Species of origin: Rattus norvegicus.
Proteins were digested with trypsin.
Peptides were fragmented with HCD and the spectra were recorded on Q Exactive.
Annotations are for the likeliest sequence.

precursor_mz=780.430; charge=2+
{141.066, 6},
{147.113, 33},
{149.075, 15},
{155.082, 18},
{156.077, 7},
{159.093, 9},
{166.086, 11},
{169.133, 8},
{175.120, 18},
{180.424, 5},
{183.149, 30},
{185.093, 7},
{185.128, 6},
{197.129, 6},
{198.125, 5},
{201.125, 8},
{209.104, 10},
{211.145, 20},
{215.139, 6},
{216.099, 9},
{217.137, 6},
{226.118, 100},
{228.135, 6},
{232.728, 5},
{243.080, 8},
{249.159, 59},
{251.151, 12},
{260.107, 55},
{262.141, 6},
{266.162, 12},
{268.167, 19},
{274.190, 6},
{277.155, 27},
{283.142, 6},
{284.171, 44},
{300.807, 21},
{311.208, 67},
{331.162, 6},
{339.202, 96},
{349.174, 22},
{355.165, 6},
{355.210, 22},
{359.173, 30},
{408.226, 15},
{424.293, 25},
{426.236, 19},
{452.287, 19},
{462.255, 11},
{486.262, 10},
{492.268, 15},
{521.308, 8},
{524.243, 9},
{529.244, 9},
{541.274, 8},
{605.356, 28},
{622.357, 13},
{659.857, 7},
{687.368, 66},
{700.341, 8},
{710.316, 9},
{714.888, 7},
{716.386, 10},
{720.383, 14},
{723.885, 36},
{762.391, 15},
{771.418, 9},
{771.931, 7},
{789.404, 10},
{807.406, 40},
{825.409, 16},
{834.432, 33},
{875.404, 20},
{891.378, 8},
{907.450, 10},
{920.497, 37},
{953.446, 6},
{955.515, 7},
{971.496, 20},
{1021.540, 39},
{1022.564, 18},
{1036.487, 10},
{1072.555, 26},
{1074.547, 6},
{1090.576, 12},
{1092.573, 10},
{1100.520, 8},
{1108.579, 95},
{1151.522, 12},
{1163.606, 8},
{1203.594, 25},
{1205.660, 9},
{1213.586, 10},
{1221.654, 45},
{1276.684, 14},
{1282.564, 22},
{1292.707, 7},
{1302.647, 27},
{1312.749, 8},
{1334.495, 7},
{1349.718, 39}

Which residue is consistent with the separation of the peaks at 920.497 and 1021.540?
The residue matching the gap of 101.043 is threonine (T), residue mass 101.048.

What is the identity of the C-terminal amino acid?
K, lysine.

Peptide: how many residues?
It has 15 residues.

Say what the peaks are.
- 147.113: y1
- 155.082: internal PG
- 183.149: a2
- 185.128: internal AL
- 197.129: internal TL-H2O
- 201.125: internal LS
- 209.104: internal HA
- 211.145: b2
- 215.139: internal TL
- 226.118: internal PGA
- 251.151: internal LH
- 266.162: y2-H2O
- 268.167: b3
- 284.171: y2
- 311.208: a4
- 339.202: b4
- 355.210: y3
- 424.293: a5
- 426.236: internal PGALS
- 452.287: b5
- 492.268: y4
- 521.308: b6-H2O
- 605.356: y5
- 622.357: b7-H2O
- 714.888: y14-H2O 2+
- 720.383: y6
- 723.885: y14 2+
- 771.418: parent-H2O 2+
- 771.931: parent-NH3 2+
- 789.404: y7-H2O
- 807.406: y7
- 920.497: y8
- 955.515: b10
- 1021.540: y9
- 1090.576: y10-H2O
- 1108.579: y10
- 1205.660: b12
- 1221.654: y11
- 1276.684: b13
- 1292.707: y12
- 1349.718: y13

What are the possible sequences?
LPGALSTLSDLHAHK (very high)